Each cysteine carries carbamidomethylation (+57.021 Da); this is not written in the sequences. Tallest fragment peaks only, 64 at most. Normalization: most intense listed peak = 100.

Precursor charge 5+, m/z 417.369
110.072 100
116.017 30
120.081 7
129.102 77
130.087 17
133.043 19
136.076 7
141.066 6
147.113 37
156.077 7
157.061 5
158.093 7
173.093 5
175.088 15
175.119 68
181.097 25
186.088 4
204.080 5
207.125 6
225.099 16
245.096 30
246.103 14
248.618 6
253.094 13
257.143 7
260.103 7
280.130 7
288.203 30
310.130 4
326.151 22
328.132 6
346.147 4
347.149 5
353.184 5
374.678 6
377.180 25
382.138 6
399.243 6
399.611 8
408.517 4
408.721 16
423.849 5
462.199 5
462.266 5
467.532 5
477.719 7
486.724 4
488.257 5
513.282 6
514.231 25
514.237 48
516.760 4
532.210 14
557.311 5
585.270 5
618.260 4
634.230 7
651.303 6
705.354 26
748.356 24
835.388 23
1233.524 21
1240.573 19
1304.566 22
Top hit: M(ox)PTADSCANM(ox)HSPHHSDR
Confidence: 0.99
Formula: C80H123N29O31S3
Matched intensity: 52%
Bond coverage: 12 of 17
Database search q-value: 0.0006
Neutral mass: 2081.809 Da
Peak assignments:
110.072 100 imm(H)
116.017 30 ?
120.081 7 ?
129.102 77 ?
130.087 17 ?
133.043 19 imm(C(cam))
136.076 7 ?
141.066 6 ?
147.113 37 ?
156.077 7 ?
157.061 5 ?
158.093 7 y_1-NH3
173.093 5 internal TA
175.088 15 ?
175.119 68 y_1
181.097 25 b_2-CH4SO
186.088 4 internal AN
204.080 5 ?
207.125 6 ?
225.099 16 internal HS
245.096 30 b_2
246.103 14 ?
248.618 6 y_4-H2O 2+
253.094 13 ?
257.143 7 ?
260.103 7 ?
280.130 7 ?
288.203 30 ?
310.130 4 ?
326.151 22 y_5 2+
328.132 6 b_3-H2O
346.147 4 b_3
347.149 5 ?
353.184 5 b_4-CH4SO
374.678 6 y_6 2+
377.180 25 y_3
382.138 6 ?
399.243 6 ?
399.611 8 ?
408.517 4 ?
408.721 16 ?
423.849 5 ?
462.199 5 ?
462.266 5 ?
467.532 5 ?
477.719 7 y_8-H2O 2+
486.724 4 y_8 2+
488.257 5 ?
513.282 6 ?
514.231 25 ?
514.237 48 y_4
516.760 4 ?
532.210 14 b_5
557.311 5 ?
585.270 5 ?
618.260 4 ?
634.230 7 ?
651.303 6 y_5
705.354 26 ?
748.356 24 y_6
835.388 23 y_7
1233.524 21 y_10
1240.573 19 ?
1304.566 22 y_11

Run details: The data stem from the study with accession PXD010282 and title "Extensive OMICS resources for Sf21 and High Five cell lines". The study's record names Spodoptera frugiperda and Trichoplusia ni. Conditions of this sample: strain: Sf21; material: cells; extract: tryptic peptides, high pH reversed-phase prefractionated; method: MaxQuant Andromeda peak list, HCD FTMS. The protein sample was treated with trypsin for digestion. Fragment m/z values are singly charged equivalents where a charge could be assigned, and as recorded otherwise.